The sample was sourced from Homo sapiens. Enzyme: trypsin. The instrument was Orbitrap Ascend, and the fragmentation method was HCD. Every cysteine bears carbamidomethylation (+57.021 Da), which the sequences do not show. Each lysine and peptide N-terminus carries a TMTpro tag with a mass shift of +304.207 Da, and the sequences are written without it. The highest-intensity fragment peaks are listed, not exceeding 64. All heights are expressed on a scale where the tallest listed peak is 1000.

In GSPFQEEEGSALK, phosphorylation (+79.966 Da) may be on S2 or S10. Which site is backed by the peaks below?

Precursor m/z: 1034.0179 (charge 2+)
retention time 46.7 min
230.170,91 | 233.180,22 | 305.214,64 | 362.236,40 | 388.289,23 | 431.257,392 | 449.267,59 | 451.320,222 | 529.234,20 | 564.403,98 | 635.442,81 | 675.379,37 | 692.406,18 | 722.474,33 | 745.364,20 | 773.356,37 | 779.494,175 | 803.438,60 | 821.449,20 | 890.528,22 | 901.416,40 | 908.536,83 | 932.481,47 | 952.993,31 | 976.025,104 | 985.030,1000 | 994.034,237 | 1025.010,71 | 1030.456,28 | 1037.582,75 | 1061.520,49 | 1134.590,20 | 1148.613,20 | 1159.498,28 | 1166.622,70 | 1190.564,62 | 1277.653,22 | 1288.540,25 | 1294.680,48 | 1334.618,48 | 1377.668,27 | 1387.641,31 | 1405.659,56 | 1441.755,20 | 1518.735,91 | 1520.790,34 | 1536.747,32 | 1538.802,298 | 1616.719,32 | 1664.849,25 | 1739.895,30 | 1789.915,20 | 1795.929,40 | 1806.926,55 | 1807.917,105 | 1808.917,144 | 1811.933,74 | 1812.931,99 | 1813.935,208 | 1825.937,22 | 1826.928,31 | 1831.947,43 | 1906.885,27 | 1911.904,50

Evidence: y5 at 779.494, y6 at 908.536 and y11 at 1538.802. Fits S2. Does not fit S10. It is on S2, making the peptide GS[+79.9663]PFQEEEGSALK.

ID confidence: 99%
Peaks accounted for:
  451.32 y1
  564.40 y2
  635.44 y3
  722.47 y4
  779.49 y5
  908.54 y6
  1037.58 y7
  1166.62 y8
  1294.68 y9
  1441.76 y10
  1538.80 y11
  362.24 b1
  529.23 b2
  773.36 b4
  901.42 b5
  1030.46 b6
  1159.50 b7
  1288.54 b8
  1616.72 b12
  890.53 y6-18
  1148.61 y8-18
  1277.65 y9-17
  1520.79 y11-18
  431.26 b2-98
  675.38 b4-98
  803.44 b5-98
  932.48 b6-98
  1061.52 b7-98
  1190.56 b8-98
  1334.62 b10-98
  1405.66 b11-98
  1518.74 b12-98
  745.36 a4
  985.03 parent-98^2+
  1025.01 parent-18^2+
  305.21 whole tag